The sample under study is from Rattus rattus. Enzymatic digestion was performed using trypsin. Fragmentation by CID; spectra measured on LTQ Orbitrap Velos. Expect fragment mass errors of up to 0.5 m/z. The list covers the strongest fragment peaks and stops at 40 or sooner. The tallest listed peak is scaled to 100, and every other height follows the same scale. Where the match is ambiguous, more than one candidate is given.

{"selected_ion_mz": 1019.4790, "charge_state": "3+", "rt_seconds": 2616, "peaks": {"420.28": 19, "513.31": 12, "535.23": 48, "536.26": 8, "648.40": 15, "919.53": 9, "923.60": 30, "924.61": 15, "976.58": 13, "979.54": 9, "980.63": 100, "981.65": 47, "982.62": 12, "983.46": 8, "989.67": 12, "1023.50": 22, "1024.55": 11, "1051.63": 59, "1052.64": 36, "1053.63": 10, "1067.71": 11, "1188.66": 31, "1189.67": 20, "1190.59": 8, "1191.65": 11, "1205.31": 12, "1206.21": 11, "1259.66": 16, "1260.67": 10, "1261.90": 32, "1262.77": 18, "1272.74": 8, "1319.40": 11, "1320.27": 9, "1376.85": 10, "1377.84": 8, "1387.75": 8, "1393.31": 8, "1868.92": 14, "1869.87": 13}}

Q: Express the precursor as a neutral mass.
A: 3055.415 Da, calculated as (m/z − 1.00728) × 3.

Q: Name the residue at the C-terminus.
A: R (arginine).

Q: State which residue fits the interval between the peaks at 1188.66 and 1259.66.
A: The difference is 71.00, which corresponds to alanine (A), residue mass 71.04.

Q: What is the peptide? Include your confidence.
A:
1. (itraq8)-DDIGC(cam)GTPAC(cam)SAC(cam)GAAHAGPALELQPR | 0.99

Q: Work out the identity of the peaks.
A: 420.28 -> b1; 513.31 -> y4; 535.23 -> b2; 536.26 -> b2 isotope; 648.40 -> b3; 923.60 -> y8; 924.61 -> y8 isotope; 980.63 -> y9; 981.65 -> y9 isotope; 1023.50 -> b7; 1024.55 -> b7 isotope; 1051.63 -> y10; 1052.64 -> y10 isotope; 1067.71 -> b19++; 1188.66 -> y11; 1189.67 -> y11 isotope; 1191.65 -> b9; 1205.31 -> y24++; 1259.66 -> y12; 1260.67 -> y12 isotope; 1261.90 -> y25++; 1272.74 -> b23++; 1319.40 -> y26++; 1387.75 -> y14; 1393.31 -> b25++; 1868.92 -> b16; 1869.87 -> b16 isotope

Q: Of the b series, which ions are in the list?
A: b1, b2, b3, b7, b9, b16, b19, b23 and b25.

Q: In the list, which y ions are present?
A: y4, y8, y9, y10, y11, y12, y14, y24, y25 and y26.

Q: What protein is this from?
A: Exosome complex exonuclease RRP44 (Dis3, B2RYL7, Rattus norvegicus), residues 27 to 53.

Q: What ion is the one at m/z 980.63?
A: m/z 980.63, ion y9, the last 9 residues (GPALELQPR), charge 1+.